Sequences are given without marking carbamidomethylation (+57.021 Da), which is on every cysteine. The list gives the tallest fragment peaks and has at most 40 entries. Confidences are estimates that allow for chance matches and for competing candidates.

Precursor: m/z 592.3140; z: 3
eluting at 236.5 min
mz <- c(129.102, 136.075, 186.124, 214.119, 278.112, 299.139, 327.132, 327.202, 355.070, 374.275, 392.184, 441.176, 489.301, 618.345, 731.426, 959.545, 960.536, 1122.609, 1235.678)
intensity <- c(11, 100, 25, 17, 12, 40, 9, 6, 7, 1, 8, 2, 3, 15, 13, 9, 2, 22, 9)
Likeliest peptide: YYNVIYDIIEDVKK [0.99]
Chemical formula: C84H127N17O25; Calculated mass: 1773.9189 Da; Precursor error: +0.7 ppm; Share of listed intensity explained: 94%; Bond coverage: 9 of 13; From protein: Translation initiation factor IF-2 (infB, Q88DV7); Organism: Pseudomonas putida; Neutral mass: 1773.920 Da; Stretches of unproven order: D7-I8, V12-K14
Peak assignments: {"y(1)-H2O": 129.102, "imm(Y)": 136.075, "int NV-CO": 186.124, "int NV": 214.119, "int YN": 278.112, "a(2)": 299.139, "b(2)": 327.132, "int NVI": 327.202, "y(3)": 374.275, "b(3)": 441.176, "y(4)": 489.301, "y(5)": 618.345, "y(6)": 731.426, "y(8)": 959.545, "y(9)": 1122.609, "y(10)": 1235.678}

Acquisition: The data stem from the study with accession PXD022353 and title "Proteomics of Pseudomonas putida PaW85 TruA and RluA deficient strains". Organism: Pseudomonas putida KT2440. Recorded for this sample: strain: PaW85 (KT2440 isogenic); material: whole cells; genotype: truA deletion; medium: M9 glucose + casamino acids; time: mid-log phase. Enzyme: trypsin. Instrument used: LTQ Orbitrap XL.